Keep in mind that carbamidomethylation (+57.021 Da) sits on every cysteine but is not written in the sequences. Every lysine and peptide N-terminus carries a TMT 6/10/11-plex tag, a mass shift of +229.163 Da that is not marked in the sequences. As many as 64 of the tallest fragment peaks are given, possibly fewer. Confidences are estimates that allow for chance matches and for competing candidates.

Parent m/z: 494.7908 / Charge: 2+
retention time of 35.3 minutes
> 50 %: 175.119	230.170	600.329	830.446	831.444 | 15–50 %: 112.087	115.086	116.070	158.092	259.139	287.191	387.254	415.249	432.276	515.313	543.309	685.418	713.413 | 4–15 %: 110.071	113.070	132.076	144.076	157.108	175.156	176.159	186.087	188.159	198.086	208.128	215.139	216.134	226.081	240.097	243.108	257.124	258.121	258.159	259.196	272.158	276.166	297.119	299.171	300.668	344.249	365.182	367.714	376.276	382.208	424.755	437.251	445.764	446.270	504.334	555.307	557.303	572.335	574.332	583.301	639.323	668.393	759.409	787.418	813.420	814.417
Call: GQQGLTR
Posterior probability: 99%
Modifications: only the fixed ones
Chemical formula: C38[13C]4H74N13[15N]O13
Calculated monoisotopic mass: 987.5664 Da
Precursor mass error: +0.6 ppm
Share of listed intensity explained: 56%
Backbone bonds with an ion: 6 of 6
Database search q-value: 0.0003
Source protein: Ribonucleases P/MRP protein subunit POP1 (POP1, Q99575)
Protein positions: 836-842
Neutral mass: 987.567 Da
Residues whose order the peaks leave open: none
Fragment assignments:
| m/z | ion |
|---|---|
| 175.12 | y1 |
| 276.17 | y2 |
| 446.27 | y4 |
| 574.33 | y5 |
| 287.19 | b1 |
| 415.25 | b2 |
| 543.31 | b3 |
| 600.33 | b4 |
| 713.41 | b5 |
| 157.11 | y1-H2O |
| 158.09 | y1-NH3 |
| 258.16 | y2-H2O |
| 259.14 | y2-NH3 |
| 557.30 | y5-NH3 |
| 583.30 | b4-NH3 |
| 259.20 | a1 |
| 387.25 | a2 |
| 515.31 | a3 |
| 572.34 | a4 |
| 685.42 | a5 |
| 186.09 | int QG |
| 215.14 | int LT |
| 257.12 | int QQ |
| 272.16 | int GLT |
| 299.17 | int QGL |
| 112.09 | immonium R-NH3 |
| 230.17 | whole tag |

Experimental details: Sample origin: Homo sapiens. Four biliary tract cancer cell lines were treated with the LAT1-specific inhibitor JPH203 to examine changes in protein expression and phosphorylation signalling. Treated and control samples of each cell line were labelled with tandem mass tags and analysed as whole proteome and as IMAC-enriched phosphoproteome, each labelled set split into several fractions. The sample: strain: KKU-213; material: biliary tract cancer cells; extract: whole proteome. The proteins underwent trypsin digestion. Measured on Q Exactive.